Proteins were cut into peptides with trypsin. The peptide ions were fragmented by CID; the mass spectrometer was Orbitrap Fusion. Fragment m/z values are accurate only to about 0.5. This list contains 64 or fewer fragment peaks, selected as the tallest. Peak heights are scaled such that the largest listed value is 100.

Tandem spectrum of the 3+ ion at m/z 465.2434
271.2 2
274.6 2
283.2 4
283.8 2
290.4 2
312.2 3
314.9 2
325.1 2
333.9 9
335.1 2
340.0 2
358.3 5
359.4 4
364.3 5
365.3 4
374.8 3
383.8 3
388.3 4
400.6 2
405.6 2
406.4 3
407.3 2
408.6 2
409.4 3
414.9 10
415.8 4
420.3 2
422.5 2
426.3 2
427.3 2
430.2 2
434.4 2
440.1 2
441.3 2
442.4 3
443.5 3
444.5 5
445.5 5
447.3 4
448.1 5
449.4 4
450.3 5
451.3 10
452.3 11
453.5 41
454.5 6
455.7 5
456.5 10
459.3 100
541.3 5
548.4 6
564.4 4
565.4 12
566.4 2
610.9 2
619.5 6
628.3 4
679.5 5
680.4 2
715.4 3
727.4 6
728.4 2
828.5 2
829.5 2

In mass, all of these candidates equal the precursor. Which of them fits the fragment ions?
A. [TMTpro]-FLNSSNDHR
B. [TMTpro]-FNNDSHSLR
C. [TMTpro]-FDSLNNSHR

Answer: A, [TMTpro]-FLNSSNDHR. Match counts for b and y ions: 13 for A, 6 for B and 2 for C.

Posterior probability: 98%
Peak annotations:
- y2, 312.2
- y6^2, 358.3
- b1, 452.3
- parent-18^3, 459.3
- y4, 541.3
- b2, 565.4
- b2 isotope, 566.4
- y5, 628.3
- b3, 679.5
- b3 isotope, 680.4
- y6, 715.4